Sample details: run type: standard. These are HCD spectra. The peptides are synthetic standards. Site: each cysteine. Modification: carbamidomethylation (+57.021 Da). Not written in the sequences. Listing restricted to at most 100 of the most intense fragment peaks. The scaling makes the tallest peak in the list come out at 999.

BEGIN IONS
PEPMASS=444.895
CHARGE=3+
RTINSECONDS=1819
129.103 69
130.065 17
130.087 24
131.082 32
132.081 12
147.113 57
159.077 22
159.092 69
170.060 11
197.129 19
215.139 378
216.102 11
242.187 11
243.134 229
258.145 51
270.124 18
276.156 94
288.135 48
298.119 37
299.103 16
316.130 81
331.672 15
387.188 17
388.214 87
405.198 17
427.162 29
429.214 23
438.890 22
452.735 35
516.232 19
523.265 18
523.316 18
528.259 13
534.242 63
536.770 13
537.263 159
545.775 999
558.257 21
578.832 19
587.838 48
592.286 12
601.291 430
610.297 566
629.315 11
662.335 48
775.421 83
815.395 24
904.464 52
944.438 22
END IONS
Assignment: LEWELKEEEK (prob. 99%)
Monoisotopic mass: 1331.6609 Da
Intensity explained: 91%
Bond coverage: 9 of 9
Order taken from the database: none
Fragment matches:
y1-H2O 129.10
y1-NH3 130.09
y1 147.11
imm(W) 159.09
a2 215.14
LK internal 242.19
b2 243.13
y2-H2O 258.15
y2 276.16
EW-CO internal 288.14
EW-H2O internal 298.12
EW internal 316.13
y5²⁺ 331.67
y3-H2O 387.19
y6²⁺ 388.21
y3 405.20
b3 429.21
parent-H2O³⁺ 438.89
y7²⁺ 452.74
y4-H2O 516.23
y4 534.24
y8-H2O²⁺ 536.77
y8-NH3²⁺ 537.26
y8²⁺ 545.78
b4 558.26
y9-H2O²⁺ 601.29
y9²⁺ 610.30
y5 662.34
y6 775.42
y7 904.46